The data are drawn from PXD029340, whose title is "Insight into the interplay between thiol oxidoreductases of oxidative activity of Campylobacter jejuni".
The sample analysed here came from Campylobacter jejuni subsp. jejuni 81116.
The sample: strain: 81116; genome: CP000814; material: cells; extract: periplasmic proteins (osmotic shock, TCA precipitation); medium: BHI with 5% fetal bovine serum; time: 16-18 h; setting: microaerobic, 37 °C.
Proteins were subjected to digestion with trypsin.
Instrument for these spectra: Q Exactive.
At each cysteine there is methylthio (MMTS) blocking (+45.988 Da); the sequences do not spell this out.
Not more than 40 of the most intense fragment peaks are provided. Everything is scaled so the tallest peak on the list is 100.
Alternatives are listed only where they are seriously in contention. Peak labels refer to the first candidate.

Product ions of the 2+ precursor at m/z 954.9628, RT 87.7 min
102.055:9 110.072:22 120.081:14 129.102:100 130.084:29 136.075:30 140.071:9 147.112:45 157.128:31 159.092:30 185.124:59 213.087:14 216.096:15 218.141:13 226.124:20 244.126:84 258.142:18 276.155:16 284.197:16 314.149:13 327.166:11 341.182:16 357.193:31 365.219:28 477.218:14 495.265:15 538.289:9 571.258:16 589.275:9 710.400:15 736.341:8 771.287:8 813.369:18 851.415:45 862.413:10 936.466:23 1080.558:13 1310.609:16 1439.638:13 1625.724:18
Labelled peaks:
147.112  y1
276.155  y2
538.289  y4
851.415  y7
1080.558  y9
1310.609  y11
1625.724  y13
813.369  y13²⁺
284.197  b3
129.102  y1-H2O
130.084  y1-NH3
258.142  y2-H2O
102.055  imm(E)
136.075  imm(Y)
159.092  imm(W)
Candidate peptides:
* ALVWEDDTKPTDYVEK (99%)
Formula: C86H129N19O30
Calculated monoisotopic mass: 1907.9153 Da
Bond coverage: 7 of 15
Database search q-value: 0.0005
Taxon: Campylobacter jejuni
Order not fixed by the main ion series: A1-V3, W4-E5, T8-K9, P10-D12, Y13-V14